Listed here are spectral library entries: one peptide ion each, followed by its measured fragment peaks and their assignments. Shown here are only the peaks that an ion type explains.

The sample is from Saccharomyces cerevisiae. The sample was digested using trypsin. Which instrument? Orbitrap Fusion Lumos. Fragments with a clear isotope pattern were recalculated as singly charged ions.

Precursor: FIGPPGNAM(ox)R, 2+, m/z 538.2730
233.165 461 a2
252.135 12 int. GPP
261.160 99 b2
318.182 38 b3
393.193 10 y3
464.738 13 y9^2+
500.259 15 y5-CH4SO
507.235 12 y4
564.257 65 y5
597.312 152 y6-CH4SO
661.310 652 y6
694.365 126 y7-CH4SO
751.386 497 y8-CH4SO
758.363 491 y7
798.359 24 y8-NH3
815.384 999 y8
864.471 10 y9-CH4SO
928.468 21 y9
Reliability: confident

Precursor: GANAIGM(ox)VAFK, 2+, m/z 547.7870
243.109 317 b3
286.151 174 a4
294.182 188 y2
299.171 53 int. NAI
304.133 80 int. GM(ox)V
314.146 362 b4
365.219 146 y3
375.170 64 int. GM(ox)VA
464.287 67 y4
604.346 492 y6-CH4SO
611.324 45 y5
668.345 999 y6
717.431 277 y7-CH4SO
781.428 639 y7
788.468 130 y8-CH4SO
852.466 213 y8
966.507 59 y9
Reliability: confident

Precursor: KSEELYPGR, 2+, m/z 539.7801
198.124 21 b2-H2O
199.108 26 b2-NH3
216.134 39 b2
217.082 16 int. SE
312.167 55 y3-NH3
328.152 14 b3-NH3
329.194 134 y3
346.124 18 int. SEE
459.206 17 int. SEEL
492.257 123 y4
530.776 95 prec-H2O^2+
587.305 26 b5
605.342 160 y5
716.373 15 y6-H2O
717.360 16 y6-NH3
734.384 177 y6
750.369 27 b6
845.416 49 y7-H2O
863.427 320 y7
932.449 79 y8-H2O
950.460 999 y8
1078.556 968 prec
Reliability: confident

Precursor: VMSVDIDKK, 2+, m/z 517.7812
187.108 18 int. SV
201.124 45 int. DI-CO
203.122 546 a2
219.080 19 int. MS
229.118 36 int. DI
231.116 138 b2
244.129 41 int. DK
257.198 29 y2-H2O
275.208 224 y2
300.138 35 b3-H2O
302.135 108 int. SVD
318.149 49 b3
344.147 35 int. DID
390.235 77 y3
399.207 16 b4-H2O
402.728 26 y7^2+
415.217 19 int. SVDI
459.240 25 y8-H2O^2+
503.319 72 y4
508.778 21 prec-H2O^2+
618.346 147 y5
717.414 99 y6
786.435 80 y7-H2O
804.446 999 y7
917.478 42 y8-H2O
935.486 342 y8
Reliability: confident